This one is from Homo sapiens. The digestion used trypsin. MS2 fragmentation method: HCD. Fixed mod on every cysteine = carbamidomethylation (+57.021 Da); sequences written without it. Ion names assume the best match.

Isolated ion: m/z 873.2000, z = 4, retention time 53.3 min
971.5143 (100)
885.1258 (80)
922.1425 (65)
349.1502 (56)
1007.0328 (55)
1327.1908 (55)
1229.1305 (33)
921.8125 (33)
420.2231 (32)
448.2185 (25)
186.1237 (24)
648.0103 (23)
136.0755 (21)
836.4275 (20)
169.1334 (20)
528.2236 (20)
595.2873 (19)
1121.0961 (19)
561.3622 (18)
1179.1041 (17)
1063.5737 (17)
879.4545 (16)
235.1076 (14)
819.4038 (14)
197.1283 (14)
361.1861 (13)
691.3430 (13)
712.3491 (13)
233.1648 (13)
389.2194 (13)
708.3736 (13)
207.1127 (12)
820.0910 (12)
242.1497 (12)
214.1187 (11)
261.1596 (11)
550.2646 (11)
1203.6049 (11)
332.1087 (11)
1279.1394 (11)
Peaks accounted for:
136.0755	immonium Y
169.1334	PV-CO internal
186.1237	NV-CO internal
197.1283	PV internal
207.1127	a2
214.1187	NV internal
233.1648	FL-CO internal
235.1076	b2
242.1497	LQ internal
261.1596	FL internal
332.1087	TDD internal
349.1502	b3
361.1861	NVF internal
389.2194	FLQ internal
420.2231	a4
448.2185	b4
561.3622	y5
595.2873	b5
648.0103	y17^3
691.3430	b6-NH3
708.3736	b6
819.4038	b7-NH3
836.4275	b7
885.1258	y24^3
971.5143	y17^2
1007.0328	y18^2
1063.5737	y19^2
1121.0961	y20^2
1229.1305	y22^2
1327.1908	y24^2
Putative peptide: YANVFLQPVTDDIAPGYHSIVQRPMDLSTIK picked at isotope +1 [80%] or YANVFLQ(deam)PVTDDIAPGYHSIVQRPMDLSTIK [10%]
A deamidated peptide is hard to tell from a heavier isotope of the unmodified one.
Neutral mass: 3488.771 Da (M+1 peak)